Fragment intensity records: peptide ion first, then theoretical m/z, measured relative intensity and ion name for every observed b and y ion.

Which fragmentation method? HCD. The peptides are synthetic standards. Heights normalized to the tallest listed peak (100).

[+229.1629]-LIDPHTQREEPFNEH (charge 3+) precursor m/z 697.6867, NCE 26
156.08	30	y1
285.12	5	y2
343.25	3	b1
399.16	3	y3
456.34	2	b2
571.37	100	b3
643.28	7	y5
643.79	2	y10^2
660.37	1	b9^2
712.32	1	y11^2
724.89	6	b10^2
760.85	59	y12^2
846.95	2	b12^2
903.97	5	b13^2
968.49	13	b14^2

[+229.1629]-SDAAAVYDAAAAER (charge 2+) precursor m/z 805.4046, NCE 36
175.12	63	y1
304.16	4	y2
317.20	17	b1
375.20	6	y3
432.23	76	b2
446.24	6	y4
503.27	25	b3
517.27	6	y5
574.30	33	b4
588.31	100	y6
645.34	53	b5
703.34	6	y7
744.41	37	b6
866.40	9	y8
907.47	6	b7
965.47	7	y9
1022.50	22	b8
1036.51	9	y10
1093.54	5	b9
1107.54	7	y11
1164.57	4	b10
1178.58	19	y12
1235.61	3	b11
1293.61	4	y13
1306.65	1	b12
1435.69	1	b13

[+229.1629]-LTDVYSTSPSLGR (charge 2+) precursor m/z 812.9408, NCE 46
175.12	25	y1
232.14	6	y2
343.25	20	b1
345.22	5	y3
432.26	2	y4
444.30	8	b2
529.31	18	y5
559.33	100	b3
616.34	8	y6
658.40	42	b4
717.39	4	y7
804.42	6	y8
821.46	15	b5
908.49	9	b6
967.48	7	y9
1066.55	19	y10
1181.58	3	y11
1282.63	5	y12

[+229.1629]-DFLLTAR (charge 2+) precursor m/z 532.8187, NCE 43
175.12	87	y1
246.16	10	y2
287.19	13	y5^2
345.20	55	b1
347.20	10	y3
460.29	8	y4
492.27	76	b2
573.37	10	y5
605.35	100	b3
718.43	37	b4
720.44	57	y6
819.48	11	b5

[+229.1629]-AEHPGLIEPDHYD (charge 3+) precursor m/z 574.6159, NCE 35
284.16	15	b3^2
297.11	12	y2
301.21	7	b1
361.20	48	b5^2
417.74	27	b6^2
430.25	54	b2
434.17	15	y3
474.28	11	b7^2
538.80	36	b8^2
549.19	3	y4
567.31	100	b3
578.27	7	y10^2
644.84	28	b10^2
646.25	30	y5
721.38	4	b5
775.29	5	y6
834.47	4	b6
888.37	8	y7
1001.46	4	y8
1058.48	7	y9

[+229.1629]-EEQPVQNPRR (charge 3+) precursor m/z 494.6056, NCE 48
175.12	91	y1
214.64	3	y3^2
331.22	26	y2
359.21	58	b1
385.23	2	y6^2
428.27	3	y3
433.75	4	y7^2
488.26	100	b2
542.32	3	y4
616.31	61	b3
654.35	4	b9^2
670.37	2	y5
713.37	4	b4
769.44	1	y6
812.44	2	b5
866.50	3	y7

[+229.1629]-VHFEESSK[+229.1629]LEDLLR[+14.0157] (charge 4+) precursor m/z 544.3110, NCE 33
189.13	24	y1
233.65	24	b2^2
302.22	78	y2
307.19	26	b3^2
329.24	19	b1
371.71	46	b4^2
415.30	18	y3
436.23	34	b5^2
466.30	100	b2
479.75	7	b6^2
530.33	17	y4
565.36	10	y7^2
587.31	12	b11^3
608.88	23	y8^2
613.37	6	b3
652.39	66	y9^2
659.37	20	y5
716.91	79	y10^2
772.46	19	y6
781.44	61	y11^2
854.97	13	y12^2

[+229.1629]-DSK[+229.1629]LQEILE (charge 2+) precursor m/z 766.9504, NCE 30
261.14	4	y2
345.20	9	b1
451.79	4	b4^2
515.82	14	b5^2
580.34	74	b6^2
636.88	100	b7^2
693.42	84	b8^2
789.49	2	b3
902.57	2	b4
1030.63	2	b5
1159.67	2	b6
1188.70	4	y8

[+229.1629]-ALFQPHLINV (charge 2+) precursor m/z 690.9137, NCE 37
232.13	5	y2
301.21	13	b1
345.21	19	y3
414.29	14	b2
462.27	100	b6^2
518.81	23	b7^2
561.36	30	b3
575.35	5	b8^2
595.36	1	y5
632.37	4	b9^2
689.42	96	b4
692.41	2	y6
786.47	2	b5
923.53	5	b6

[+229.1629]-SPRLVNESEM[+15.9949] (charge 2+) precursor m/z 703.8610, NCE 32
166.05	26	y1
295.10	6	y2
317.20	18	b1
382.13	6	y3
391.76	5	b5^2
448.78	9	b6^2
513.30	38	b7^2
556.82	26	b8^2
570.36	4	b3
621.34	100	b9^2
782.51	5	b5
896.55	7	b6
1025.59	15	b7
1090.52	11	y9
1112.63	10	b8
1241.67	19	b9